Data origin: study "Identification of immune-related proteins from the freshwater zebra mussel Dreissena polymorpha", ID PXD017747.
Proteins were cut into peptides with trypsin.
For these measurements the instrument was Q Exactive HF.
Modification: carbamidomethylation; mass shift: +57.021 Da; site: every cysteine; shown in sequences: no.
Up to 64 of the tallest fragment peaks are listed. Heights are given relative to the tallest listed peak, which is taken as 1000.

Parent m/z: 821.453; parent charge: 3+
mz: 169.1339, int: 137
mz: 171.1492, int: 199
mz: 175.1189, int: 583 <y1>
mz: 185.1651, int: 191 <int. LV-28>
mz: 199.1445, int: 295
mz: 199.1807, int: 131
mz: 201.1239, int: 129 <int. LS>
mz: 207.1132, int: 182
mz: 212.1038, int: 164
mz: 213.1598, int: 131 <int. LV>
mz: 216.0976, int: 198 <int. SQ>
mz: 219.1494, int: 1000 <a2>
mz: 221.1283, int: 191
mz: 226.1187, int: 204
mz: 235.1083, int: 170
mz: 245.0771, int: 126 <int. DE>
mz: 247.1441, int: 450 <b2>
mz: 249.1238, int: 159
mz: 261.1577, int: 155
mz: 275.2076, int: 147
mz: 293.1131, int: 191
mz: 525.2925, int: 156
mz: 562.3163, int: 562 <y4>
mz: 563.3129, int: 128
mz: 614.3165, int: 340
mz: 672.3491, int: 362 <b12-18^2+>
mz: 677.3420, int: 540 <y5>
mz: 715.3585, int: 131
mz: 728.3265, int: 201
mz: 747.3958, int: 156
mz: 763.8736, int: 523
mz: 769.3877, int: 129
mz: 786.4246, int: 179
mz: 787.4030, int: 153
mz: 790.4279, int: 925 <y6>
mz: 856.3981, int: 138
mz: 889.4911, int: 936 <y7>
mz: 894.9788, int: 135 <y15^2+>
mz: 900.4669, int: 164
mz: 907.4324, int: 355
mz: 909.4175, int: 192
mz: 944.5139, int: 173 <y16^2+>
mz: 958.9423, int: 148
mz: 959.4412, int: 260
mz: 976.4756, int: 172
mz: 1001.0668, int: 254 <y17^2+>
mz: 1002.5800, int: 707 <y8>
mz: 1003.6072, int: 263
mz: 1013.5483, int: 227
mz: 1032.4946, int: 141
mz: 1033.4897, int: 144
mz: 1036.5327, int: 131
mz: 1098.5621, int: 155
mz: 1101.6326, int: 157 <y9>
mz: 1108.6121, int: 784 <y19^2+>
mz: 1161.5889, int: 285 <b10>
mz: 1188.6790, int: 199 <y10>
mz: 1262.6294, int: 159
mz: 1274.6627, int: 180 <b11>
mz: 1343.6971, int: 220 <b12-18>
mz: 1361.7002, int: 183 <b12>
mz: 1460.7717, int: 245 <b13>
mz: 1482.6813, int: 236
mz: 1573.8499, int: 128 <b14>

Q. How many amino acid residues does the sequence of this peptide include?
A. The peptide is 21 residues long.

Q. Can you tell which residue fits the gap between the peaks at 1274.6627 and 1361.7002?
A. Gap 87.0375: serine (S), residue mass 87.0320.

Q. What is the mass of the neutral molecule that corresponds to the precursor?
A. With 1.00728 as the proton mass, (m/z − 1.00728) × 3 = 2461.337 Da.

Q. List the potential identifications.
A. FVSQLVSRDELSVLVLDQMKR (confidence 0.99)